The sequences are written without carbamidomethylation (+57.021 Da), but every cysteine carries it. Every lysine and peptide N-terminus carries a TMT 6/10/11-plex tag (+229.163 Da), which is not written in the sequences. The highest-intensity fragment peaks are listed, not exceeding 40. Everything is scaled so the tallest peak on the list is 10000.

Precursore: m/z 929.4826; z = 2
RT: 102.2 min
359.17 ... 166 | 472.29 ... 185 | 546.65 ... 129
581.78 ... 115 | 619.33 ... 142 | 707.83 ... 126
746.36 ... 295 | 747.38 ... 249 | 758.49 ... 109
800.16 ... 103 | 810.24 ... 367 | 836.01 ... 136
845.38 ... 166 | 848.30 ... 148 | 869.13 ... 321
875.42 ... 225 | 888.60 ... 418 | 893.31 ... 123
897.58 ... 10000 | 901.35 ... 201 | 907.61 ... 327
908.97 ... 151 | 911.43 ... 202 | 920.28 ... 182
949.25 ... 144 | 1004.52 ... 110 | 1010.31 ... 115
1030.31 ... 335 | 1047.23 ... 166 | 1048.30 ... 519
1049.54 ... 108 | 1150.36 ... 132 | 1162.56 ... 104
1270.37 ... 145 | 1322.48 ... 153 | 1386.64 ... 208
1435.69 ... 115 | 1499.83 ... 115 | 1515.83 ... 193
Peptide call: EIFQTTVPYM(+15.99)VER
Reliability: 90%
Other contenders: -
Elemental formula: C81[13C]4H133N18[15N]O25S | Precursor mass error: -2.1 ppm | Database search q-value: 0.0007 | Order taken from the database: E1-I2, F3-V7, P8-R13
Assignments: 810.24 (y6), 1030.31 (b7-H2O), 1048.30 (b7), 1386.64 (y11)

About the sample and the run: The biological material was derived from Homo sapiens. Sample details: run type: fraction series; material: hiPSC-derived pancreatic endocrine cells and adult pancreatic islets (mixed in TMT pool); extract: basic pH reversed-phase peptide fraction. Protein digestion was performed with trypsin. The peptide ions were fragmented by CID; the mass spectrometer was Orbitrap Fusion. The fragment scans are low resolution (about ±0.5 m/z).